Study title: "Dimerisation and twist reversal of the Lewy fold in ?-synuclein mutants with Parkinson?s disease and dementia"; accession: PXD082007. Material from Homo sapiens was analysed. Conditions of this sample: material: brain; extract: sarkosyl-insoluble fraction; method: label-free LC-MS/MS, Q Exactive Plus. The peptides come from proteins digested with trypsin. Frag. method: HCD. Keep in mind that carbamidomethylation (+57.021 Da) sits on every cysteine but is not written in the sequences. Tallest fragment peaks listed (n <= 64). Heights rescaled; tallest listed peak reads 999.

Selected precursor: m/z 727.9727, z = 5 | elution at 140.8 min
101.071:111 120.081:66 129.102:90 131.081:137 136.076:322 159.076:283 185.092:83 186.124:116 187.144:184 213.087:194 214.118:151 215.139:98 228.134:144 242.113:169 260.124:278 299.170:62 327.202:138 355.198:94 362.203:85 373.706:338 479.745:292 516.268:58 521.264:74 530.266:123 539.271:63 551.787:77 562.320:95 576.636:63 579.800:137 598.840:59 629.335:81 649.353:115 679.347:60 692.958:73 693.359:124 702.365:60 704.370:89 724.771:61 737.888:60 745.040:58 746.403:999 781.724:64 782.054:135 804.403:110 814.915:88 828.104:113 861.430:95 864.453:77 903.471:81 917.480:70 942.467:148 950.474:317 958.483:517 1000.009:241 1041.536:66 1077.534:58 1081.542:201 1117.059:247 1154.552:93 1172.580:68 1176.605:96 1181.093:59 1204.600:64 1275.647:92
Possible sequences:
#1 TGTLTTNRMTVVQAYVGDVHYKEIPDPSSINTK (prob. 0.99)
Modifications: none; Chemical formula: C158H255N43O53S; Error: -0.8 ppm
Fragment assignments:
362.203  y3
562.320  y5
649.353  y6
746.403  y7
373.706  y7^2
861.430  y8
958.483  y9
479.745  y9^2
814.915  y14^2
864.453  y15^2
576.636  y15^3
950.474  y17^2
1000.009  y18^2
1081.542  y19^2
1117.059  y20^2
745.040  y20^3
1181.093  y21^2
159.076  b2
260.124  b3
1077.534  b10
539.271  b10^2
1176.605  b11
702.365  b13^2
737.888  b14^2
129.102  y1-18
1172.580  y21-17^2
242.113  b3-18
355.198  b4-18
530.266  b10-18^2
579.800  b11-18^2
629.335  b12-18^2
693.359  b13-18^2
131.081  a2
185.092  internal PS
187.144  internal TL-28
213.087  internal PD
215.139  internal TL
228.134  internal VQ
299.170  internal VQA
327.202  internal VVQ
101.071  imm. Q
136.076  imm. Y